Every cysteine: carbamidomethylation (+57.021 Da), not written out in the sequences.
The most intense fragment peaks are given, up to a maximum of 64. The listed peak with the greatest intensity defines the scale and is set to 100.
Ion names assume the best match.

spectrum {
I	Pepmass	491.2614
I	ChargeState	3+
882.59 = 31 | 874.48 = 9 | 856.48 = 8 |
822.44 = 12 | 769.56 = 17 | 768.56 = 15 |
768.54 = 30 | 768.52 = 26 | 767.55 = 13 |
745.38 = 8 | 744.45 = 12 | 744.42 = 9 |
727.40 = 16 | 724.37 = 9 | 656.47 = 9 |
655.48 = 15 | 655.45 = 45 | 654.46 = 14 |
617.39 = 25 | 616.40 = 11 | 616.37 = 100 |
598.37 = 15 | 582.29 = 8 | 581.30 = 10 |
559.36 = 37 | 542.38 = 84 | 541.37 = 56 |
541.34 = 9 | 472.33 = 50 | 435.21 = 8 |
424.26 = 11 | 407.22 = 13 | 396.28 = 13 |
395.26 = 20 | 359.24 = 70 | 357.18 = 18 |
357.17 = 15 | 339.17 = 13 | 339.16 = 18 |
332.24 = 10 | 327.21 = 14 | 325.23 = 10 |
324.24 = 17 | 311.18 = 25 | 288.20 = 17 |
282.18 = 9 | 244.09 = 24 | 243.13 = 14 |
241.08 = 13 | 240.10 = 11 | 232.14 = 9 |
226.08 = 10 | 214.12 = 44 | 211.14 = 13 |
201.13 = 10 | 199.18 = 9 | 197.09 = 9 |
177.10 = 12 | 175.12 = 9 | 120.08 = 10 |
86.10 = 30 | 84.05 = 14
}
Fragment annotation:
86.10	immonium L/I
175.12	y1
226.08	b2-H2O
244.09	b2
288.20	y2
339.16	b3-H2O
357.18	b3
359.24	y3
472.33	y4
541.34	y5-H2O
559.36	y5
581.30	b5-H2O
598.37	y6-H2O
616.37	y6
727.40	y7-NH3
744.45	y7
Proposed peptide: ENLLEEQGSIALR
Est. probability: 99%
Mods: none | Calculated monoisotopic mass: 1470.7678 Da | Matched intensity: 36% | Bonds covered: 9 of 12 | From protein: Spectrin alpha chain, non-erythrocytic 1 (SPTAN1, Q13813) | Species: Homo sapiens | Residues whose order the peaks leave open: E1-N2, L4-E6

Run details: Sample species: Homo sapiens. The sample: material: induced pluripotent stem cells; strain: 32R1-P32. The sample was digested using trypsin. Instrument for these spectra: TripleTOF 5600.